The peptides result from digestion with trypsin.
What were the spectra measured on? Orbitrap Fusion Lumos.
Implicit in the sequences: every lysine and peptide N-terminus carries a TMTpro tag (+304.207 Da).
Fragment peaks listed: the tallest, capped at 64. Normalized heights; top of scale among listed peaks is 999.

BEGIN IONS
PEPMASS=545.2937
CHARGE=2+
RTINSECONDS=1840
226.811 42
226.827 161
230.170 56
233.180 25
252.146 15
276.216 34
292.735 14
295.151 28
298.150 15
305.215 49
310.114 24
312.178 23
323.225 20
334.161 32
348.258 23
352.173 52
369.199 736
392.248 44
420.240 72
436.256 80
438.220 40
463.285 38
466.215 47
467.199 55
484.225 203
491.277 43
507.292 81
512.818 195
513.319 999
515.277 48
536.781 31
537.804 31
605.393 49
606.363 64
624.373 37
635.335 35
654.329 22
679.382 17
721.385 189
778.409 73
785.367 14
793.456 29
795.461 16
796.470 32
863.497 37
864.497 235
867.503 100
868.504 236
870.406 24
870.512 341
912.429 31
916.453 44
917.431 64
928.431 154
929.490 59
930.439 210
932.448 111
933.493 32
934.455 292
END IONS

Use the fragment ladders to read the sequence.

Precursor m/z = 545.2937, charge = 2+, neutral mass = 1088.573 Da.

y series | from C-terminus | start H2O + H+ (19.018):
y2 312.178: +293.160 = perhaps H + R (order unknown)
y3 369.199: +57.021 = G
y4 484.225: +115.026 = tentatively D
y6 654.329: +170.104 = perhaps A + V, or G + L/I (order unknown)
Remaining mass between the last y ion and MH+: 435.25 = M with the terminal +304.21

b series, read from the N-terminus, starting from a proton (1.007):
b1 436.256: +435.249 = M with the terminal +304.21
b2 507.292: +71.036 = A
b3 606.363: +99.071 = V
b4 721.385: +115.022 = tentatively D
b5 778.409: +57.024 = G
Gap between the last b ion and the whole peptide (MH+, less water): 293.16 = perhaps H + R (order unknown)

Reading, N- to C-terminus: MAV{115.022}G{293.160} (unresolved stretches are given as masses).

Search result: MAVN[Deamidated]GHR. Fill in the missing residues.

- N[Deamidated]: calculated 115.027, observed 115.022
- HR: calculated 293.160, observed 293.160
Peptide mass: 1088.572 Da (calculated).

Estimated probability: 0.98
Fragment annotation: 369.199 y3+, 484.225 y4+, 721.385 b4+, 507.292 b2+, 436.256 b1+, 778.409 b5+, 606.363 b3+, 467.199 y4-NH3+, 352.173 y3-NH3+, 305.215 cleaved tag, 466.215 y4-H2O+, 536.781 prec-NH3++, 295.151 y2-NH3+, 310.114 int(N[Deamidated]GH), 312.178 y2+, 654.329 y6+